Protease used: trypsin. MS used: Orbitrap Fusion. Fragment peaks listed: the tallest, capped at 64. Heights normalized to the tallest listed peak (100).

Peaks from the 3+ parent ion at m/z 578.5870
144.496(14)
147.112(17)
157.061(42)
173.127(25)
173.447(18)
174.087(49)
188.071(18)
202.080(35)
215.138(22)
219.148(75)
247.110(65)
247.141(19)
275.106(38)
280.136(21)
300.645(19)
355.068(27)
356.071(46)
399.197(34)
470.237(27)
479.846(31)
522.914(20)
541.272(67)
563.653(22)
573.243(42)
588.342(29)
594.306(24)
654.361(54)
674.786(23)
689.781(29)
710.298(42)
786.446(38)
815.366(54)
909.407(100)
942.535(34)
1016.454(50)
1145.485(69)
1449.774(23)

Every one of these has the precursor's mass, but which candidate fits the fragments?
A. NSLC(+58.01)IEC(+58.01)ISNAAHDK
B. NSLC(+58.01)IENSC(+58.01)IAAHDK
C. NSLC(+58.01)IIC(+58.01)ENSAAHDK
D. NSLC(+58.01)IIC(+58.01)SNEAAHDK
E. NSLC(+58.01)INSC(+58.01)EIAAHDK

Final answer: B, NSLC(+58.01)IENSC(+58.01)IAAHDK. Number of matched b and y ions: 9 for A, 11 for B, 8 for C, 8 for D and 9 for E.

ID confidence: 0.99
Identified fragments:
y1	147.112
y3	399.197
y4	470.237
y5	541.272
y6	654.361
y7	815.366
y9	1016.454
y10	1145.485
y10(2+)	573.243
y12(2+)	710.298
b2	202.080
a2	174.087